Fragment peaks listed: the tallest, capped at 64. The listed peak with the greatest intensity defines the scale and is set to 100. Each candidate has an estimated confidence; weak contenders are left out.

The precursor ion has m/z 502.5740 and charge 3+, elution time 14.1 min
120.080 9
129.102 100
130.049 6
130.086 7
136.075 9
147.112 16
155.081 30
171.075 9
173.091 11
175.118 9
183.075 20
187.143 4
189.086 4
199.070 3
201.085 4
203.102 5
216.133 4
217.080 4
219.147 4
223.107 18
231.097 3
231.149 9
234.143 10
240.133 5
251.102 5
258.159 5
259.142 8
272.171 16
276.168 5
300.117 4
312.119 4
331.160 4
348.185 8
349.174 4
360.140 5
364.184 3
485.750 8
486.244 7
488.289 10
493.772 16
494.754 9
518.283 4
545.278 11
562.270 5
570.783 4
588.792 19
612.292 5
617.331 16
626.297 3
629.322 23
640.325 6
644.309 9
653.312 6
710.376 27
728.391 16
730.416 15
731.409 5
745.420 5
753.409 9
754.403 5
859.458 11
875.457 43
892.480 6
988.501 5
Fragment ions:
147.112	y(1) +K
488.289	y(4) +NAR
617.331	y(5) +E
730.416	y(6) +L
859.458	y(7) +E
988.501	y(8) +E
494.754	y(8)++
545.278	y(9)++ +T
588.792	y(10)++ +S
653.312	y(11)++ +E
201.085	b(2) +EA
129.102	y(1)-H2O
130.086	y(1)-NH3
485.750	y(8)-H2O++
486.244	y(8)-NH3++
644.309	y(11)-H2O++
183.075	b(2)-H2O
312.119	b(3)-H2O
173.091	a(2)
360.140	internal TEE
Ranking:
1. EAESTEELENARK, 0.99
Mods: none | Formula: C60H100N18O27 | Theoretical neutral mass: 1504.7005 Da | Bonds covered: 9 of 12 | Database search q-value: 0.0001 | Protein: Structural maintenance of chromosomes protein 1 (him-1, O01789) | Residues: 1058-1070 | Precursor neutral mass: 1504.700 Da

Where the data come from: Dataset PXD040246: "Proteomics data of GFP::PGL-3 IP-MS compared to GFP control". The sample is from Caenorhabditis elegans. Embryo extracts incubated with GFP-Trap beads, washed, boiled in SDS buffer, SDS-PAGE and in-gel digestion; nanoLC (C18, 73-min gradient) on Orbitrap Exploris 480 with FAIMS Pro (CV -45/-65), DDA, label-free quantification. Experimental condition: material: embryos; treatment: heat stress (26 °C); extract: GFP-Trap immunoprecipitation. The digesting enzyme was trypsin. Mass spectrometer Orbitrap Exploris 480, fragmentation HCD.